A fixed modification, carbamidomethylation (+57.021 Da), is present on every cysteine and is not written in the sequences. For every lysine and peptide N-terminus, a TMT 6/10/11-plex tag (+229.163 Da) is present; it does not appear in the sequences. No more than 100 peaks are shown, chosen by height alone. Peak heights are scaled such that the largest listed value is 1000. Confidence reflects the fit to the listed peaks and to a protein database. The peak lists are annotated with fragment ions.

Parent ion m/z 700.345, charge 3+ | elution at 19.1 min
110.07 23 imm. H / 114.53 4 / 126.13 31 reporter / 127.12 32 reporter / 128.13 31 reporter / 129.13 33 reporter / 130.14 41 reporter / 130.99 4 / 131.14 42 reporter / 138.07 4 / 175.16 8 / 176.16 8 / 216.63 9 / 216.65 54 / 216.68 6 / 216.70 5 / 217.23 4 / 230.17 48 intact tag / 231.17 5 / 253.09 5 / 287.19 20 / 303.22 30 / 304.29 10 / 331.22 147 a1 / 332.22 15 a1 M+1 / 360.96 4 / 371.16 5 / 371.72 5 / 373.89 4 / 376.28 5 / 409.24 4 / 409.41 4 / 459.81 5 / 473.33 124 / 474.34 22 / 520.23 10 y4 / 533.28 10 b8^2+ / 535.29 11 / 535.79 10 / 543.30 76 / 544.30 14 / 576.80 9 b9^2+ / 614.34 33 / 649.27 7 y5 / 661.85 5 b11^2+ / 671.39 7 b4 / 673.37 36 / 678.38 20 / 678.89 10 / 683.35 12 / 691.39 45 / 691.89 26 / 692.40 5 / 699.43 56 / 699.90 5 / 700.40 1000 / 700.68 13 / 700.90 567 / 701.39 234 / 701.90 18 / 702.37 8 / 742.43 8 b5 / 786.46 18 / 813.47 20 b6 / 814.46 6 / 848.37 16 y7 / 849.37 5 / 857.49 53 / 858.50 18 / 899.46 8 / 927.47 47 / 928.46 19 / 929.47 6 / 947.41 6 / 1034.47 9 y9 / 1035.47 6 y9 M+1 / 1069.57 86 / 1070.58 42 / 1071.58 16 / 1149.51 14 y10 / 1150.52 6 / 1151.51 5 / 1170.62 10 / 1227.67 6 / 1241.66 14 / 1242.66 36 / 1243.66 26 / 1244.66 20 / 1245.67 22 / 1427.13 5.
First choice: EAIQAAHDSVAQEGQCR
How sure: fairly confident
Mods: only the fixed ones
Elemental formula: C82[13C]4H140N27[15N]O31S
Calculated monoisotopic mass: 2098.0065 Da
Protein's organism: Rattus norvegicus
Precursor neutral mass: 2098.013 Da
Residues the ladder does not order: E1-Q4, G14-R17

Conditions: The sample comes from Rattus norvegicus. The peptides result from digestion with trypsin. Data were collected with HCD fragmentation on Q Exactive HF.